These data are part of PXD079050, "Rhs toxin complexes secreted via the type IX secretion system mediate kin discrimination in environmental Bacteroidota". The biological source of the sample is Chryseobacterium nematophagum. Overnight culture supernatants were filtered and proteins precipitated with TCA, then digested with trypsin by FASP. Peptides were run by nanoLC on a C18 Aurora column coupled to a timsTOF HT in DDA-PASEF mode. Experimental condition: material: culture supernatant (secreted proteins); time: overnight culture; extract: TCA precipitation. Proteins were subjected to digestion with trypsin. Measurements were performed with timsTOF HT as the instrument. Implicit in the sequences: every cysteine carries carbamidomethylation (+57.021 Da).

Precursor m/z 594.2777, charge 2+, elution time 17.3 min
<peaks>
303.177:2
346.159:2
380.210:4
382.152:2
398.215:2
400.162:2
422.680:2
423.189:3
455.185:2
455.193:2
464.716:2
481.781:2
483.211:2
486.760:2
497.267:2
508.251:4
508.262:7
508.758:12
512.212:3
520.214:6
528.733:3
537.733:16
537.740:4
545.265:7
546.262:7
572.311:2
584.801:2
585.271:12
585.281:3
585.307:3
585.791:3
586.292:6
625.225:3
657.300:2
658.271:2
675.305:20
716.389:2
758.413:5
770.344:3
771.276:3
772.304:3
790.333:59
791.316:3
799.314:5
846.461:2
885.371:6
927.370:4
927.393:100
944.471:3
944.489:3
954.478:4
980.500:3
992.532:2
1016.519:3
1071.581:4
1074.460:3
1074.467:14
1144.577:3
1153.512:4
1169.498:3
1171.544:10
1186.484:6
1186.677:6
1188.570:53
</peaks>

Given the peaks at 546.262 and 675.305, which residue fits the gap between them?
For a gap of 129.043, the match is glutamate (E), with residue mass 129.043.

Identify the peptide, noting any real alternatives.
IFHDENEQR
Probability: 0.99

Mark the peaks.
303.18 y2
380.21 b3-H2O
398.22 b3
400.16 FHD internal
455.19 y7-H2O^2
528.73 y8-H2O^2
537.73 y8^2
546.26 y4
585.27 prec-H2O^2
657.30 y5-H2O
658.27 y5-NH3
675.31 y5
790.33 y6
885.37 b7
927.39 y7
1074.46 y8

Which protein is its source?
FAD-binding oxidoreductase (D1631_15535, A0A3M7TKR0), residues 92 to 100 (not unique: other genes encoding it, 1).